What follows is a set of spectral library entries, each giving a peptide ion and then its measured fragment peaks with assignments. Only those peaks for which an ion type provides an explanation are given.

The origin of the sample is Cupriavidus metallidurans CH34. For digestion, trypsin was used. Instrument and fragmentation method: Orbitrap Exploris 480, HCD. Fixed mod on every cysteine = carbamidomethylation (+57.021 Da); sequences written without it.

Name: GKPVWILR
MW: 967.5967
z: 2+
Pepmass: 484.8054
# ProductMz,Relative intensity,Annotation
158.09,0.09,y1-NH3
169.10,0.12,b2-NH3
175.12,0.45,y1
186.12,0.33,b2
383.21,0.13,internal-PVW
392.25,0.09,y6++
587.37,0.72,y4
783.49,1.00,y6
ID confidence: 0.95